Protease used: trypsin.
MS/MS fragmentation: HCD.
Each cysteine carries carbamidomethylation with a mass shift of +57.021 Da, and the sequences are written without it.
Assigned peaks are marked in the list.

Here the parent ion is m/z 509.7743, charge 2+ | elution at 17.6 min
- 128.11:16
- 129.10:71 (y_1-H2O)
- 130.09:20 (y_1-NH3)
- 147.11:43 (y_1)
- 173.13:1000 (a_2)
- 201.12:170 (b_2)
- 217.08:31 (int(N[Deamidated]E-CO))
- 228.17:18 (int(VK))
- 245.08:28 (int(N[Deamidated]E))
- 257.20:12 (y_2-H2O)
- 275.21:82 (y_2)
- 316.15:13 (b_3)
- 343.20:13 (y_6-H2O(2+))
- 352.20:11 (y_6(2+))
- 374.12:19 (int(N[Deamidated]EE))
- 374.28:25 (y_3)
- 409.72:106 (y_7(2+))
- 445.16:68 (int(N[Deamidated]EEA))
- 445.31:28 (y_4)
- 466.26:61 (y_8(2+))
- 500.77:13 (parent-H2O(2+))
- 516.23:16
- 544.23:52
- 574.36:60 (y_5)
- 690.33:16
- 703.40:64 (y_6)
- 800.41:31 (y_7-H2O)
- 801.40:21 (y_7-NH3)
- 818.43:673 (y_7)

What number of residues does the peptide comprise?
Residues: 9.

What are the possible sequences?
SLN[Deamidated]EEAVKK
Conf.: 0.99
Also possible: n/a